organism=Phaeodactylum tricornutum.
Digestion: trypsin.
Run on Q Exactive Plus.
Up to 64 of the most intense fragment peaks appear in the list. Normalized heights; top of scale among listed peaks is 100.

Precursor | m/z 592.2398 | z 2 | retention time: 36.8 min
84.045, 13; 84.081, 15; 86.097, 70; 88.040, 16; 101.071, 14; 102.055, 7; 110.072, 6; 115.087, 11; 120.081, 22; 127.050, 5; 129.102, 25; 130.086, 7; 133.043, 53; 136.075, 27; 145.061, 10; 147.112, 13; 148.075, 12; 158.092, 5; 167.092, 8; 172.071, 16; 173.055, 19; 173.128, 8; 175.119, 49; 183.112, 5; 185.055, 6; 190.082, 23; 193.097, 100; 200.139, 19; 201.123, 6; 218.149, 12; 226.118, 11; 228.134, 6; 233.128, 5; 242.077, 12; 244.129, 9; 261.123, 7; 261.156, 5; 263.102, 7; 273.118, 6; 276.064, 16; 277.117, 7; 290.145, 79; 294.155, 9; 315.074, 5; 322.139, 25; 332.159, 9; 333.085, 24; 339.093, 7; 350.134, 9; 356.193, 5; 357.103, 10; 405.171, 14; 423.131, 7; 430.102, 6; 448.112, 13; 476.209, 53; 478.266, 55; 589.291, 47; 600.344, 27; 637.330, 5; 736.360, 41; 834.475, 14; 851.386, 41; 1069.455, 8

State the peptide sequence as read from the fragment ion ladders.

Precursor: m/z 592.2398; charge: 2+; neutral mass: 1182.465 Da.

y series, C-terminal residue first, counted from water plus a proton (19.018):
y1 175.119: +156.101 = R
y2 290.145: +115.026 = D
y3 405.171: +115.026 = D
y4 476.209: +71.038 = A
y5 589.291: +113.082 = L/I
y6 736.360: +147.069 = F
y7 851.386: +115.026 = D
Going from the last y ion to the whole peptide (MH+): 332.09 = an open gap

b ladder, read from the N-terminal end, beginning with a proton (1.007):
b2 173.055: +172.048 = a gap (could be D + G, in either order)
b3 333.085: +160.030 = C(+57.02)
b4 448.112: +115.027 = D

Reading, N- to C-terminus: <gap 172.048>C(cam)DFLADDR (unresolved stretches are given as masses). Mass does not tell L from I, so L stands for either.

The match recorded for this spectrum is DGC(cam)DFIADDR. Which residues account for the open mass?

Gap 172.048 -> DG (172.048)
Its calculated mass is 1182.461 Da, and the precursor gives 1182.465.

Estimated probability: 0.99
Ions assigned: immonium L/I (86.097) | a1 (88.040) | immonium F (120.081) | immonium C(cam) (133.043) | a2 (145.061) | y1-17 (158.092) | b2 (173.055) | y1 (175.119) | internal DF (263.102) | y2-17 (273.118) | internal C(cam)D (276.064) | y2 (290.145) | b3-18 (315.074) | b3 (333.085) | y3 (405.171) | internal C(cam)DF (423.131) | b4-18 (430.102) | b4 (448.112) | y4 (476.209) | y5 (589.291) | y6 (736.360) | y7 (851.386)